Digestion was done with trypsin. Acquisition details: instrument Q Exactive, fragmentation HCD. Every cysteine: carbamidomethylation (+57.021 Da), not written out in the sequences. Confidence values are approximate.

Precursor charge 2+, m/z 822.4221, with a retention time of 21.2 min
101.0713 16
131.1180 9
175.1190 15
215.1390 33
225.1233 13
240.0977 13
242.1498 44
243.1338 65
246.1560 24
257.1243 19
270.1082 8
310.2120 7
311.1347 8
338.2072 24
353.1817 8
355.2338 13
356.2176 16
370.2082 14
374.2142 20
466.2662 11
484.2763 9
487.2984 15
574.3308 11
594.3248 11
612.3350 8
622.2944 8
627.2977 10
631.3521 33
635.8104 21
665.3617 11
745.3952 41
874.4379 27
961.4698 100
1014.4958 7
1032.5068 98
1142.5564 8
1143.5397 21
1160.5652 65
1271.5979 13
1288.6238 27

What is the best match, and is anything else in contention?
1. ELLQQASENGSLQAR (confidence 99%)

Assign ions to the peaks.
175.1190	y1
246.1560	y2
374.2142	y3
487.2984	y4
574.3308	y5
631.3521	y6
745.3952	y7
874.4379	y8
961.4698	y9
1032.5068	y10
1160.5652	y11
1288.6238	y12
243.1338	b2
356.2176	b3
484.2763	b4
612.3350	b5
1014.4958	y10-H2O
1142.5564	y11-H2O
1143.5397	y11-NH3
1271.5979	y12-NH3
635.8104	y12-H2O++
225.1233	b2-H2O
338.2072	b3-H2O
466.2662	b4-H2O
594.3248	b5-H2O
665.3617	b6-H2O
215.1390	a2
242.1498	internal LQ
257.1243	internal QQ
355.2338	internal LLQ
370.2082	internal LQQ
101.0713	Q immonium